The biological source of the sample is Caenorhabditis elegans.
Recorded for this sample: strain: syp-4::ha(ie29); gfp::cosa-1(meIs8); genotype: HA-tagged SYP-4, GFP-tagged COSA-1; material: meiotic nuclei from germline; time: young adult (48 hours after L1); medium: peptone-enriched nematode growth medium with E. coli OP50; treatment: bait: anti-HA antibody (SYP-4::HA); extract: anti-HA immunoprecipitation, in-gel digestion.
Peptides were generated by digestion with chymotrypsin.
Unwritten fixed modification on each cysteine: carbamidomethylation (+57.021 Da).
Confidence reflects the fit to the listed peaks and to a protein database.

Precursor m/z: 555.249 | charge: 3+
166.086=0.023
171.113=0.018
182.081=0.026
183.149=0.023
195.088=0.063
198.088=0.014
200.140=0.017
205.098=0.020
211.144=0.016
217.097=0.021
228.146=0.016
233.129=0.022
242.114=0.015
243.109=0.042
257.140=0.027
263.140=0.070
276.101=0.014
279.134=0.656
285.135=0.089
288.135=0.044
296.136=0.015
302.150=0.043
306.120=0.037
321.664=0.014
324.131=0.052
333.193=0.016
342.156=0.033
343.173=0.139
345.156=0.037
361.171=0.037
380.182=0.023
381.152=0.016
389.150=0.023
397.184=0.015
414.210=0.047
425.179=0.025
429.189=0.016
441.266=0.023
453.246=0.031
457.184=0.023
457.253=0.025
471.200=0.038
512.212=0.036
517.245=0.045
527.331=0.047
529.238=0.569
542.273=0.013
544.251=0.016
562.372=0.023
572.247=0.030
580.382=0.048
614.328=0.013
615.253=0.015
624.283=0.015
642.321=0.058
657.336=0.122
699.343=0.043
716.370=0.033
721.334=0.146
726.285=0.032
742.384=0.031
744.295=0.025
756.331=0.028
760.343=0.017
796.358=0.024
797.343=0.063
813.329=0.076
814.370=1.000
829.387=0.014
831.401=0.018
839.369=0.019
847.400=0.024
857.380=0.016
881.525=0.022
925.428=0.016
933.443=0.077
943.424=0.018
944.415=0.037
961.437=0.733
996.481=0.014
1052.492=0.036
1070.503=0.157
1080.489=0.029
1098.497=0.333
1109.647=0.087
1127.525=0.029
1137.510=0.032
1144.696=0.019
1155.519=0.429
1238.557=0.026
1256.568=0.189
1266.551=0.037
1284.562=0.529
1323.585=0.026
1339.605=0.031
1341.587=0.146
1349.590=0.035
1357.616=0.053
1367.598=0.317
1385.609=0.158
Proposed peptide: RADADLGDFHGETPY
Confidence in the match: secure, 99%
Modified residues: none | Formula: C72H102N20O26 | Calculated mass: 1662.7274 Da | From protein: Calreticulin (crt-1, P27798) | Protein's organism: Caenorhabditis elegans | Precursor neutral mass: 1662.725 Da | Specificity: one end was not made by the enzyme | Order taken from the database: R1-A2
Identified fragments:
814.37 → b8
961.44 → b9
279.13 → y2
529.24 → b5
1284.56 → b12
1155.52 → b11
1098.50 → b10
1367.60 → b13-H2O
1256.57 → a12
1385.61 → b13
1070.50 → a10
343.17 → b3
285.14 → int. FH
933.44 → a9
797.34 → b8-NH3
195.09 → int. HG
642.32 → b6
1357.62 → a13
324.13 → int. HGE
414.21 → b4
699.34 → b7
471.20 → int. FHGE
1266.55 → b12-H2O
944.42 → b9-NH3
306.12 → int. HGE-H2O
512.21 → b5-NH3
342.16 → int. FHG
1137.51 → b11-H2O
1127.53 → a11
1080.49 → b10-H2O
257.14 → int. FH-CO
182.08 → y1
425.18 → int. HGET
796.36 → b8-H2O
380.18 → y3
457.18 → int. GDFH
943.42 → b9-H2O
171.11 → int. LG
228.15 → b2
397.18 → b4-NH3
321.66 → b6^2
614.33 → a6